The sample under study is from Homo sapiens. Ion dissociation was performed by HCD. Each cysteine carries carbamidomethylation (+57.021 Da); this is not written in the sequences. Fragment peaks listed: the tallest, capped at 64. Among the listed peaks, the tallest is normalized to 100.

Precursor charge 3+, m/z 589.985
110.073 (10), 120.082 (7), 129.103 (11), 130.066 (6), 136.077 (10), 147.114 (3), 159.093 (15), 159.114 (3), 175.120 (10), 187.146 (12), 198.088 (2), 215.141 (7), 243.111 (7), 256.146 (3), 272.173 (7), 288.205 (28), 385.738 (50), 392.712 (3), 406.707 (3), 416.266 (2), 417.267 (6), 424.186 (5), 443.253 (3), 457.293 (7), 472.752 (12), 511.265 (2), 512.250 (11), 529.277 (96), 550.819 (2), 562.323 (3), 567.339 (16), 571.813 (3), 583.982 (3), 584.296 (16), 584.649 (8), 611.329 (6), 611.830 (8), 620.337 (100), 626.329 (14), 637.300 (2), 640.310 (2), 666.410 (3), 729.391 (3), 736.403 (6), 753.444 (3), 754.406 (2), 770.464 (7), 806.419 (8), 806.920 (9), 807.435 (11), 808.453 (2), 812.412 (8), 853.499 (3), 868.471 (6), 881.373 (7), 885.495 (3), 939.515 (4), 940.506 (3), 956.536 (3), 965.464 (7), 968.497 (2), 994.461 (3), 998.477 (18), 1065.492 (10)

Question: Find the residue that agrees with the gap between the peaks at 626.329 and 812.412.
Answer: The separation is 186.083, consistent with tryptophan (W) at residue mass 186.079.

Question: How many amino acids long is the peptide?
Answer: The peptide is 16 residues long.

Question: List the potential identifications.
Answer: RGLSDPWADSVGVRPR [99%]

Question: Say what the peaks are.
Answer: imm W = 159.093 | y1 = 175.120 | y2 = 272.173 | y7 2+ = 385.738 | b7 2+ = 406.707 | y8 2+ = 443.253 | b5-H2O = 511.265 | b5-NH3 = 512.250 | b5 = 529.277 | y5-NH3 = 567.339 | y10 2+ = 571.813 | prec-H2O 3+ = 583.982 | y11-H2O 2+ = 611.329 | y11-NH3 2+ = 611.830 | y11 2+ = 620.337 | b6 = 626.329 | y6-NH3 = 666.410 | y7-NH3 = 753.444 | y7 = 770.464 | y15 2+ = 806.419 | y15 2+ M+1 = 806.920 | b7 = 812.412 | y8-NH3 = 868.471 | y8 = 885.495 | y9-NH3 = 939.515 | y9 = 956.536 | b9 = 998.477

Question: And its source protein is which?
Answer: Thyrotropin-releasing hormone-degrading ectoenzyme (TRHDE, Q9UKU6), residues 58 to 73.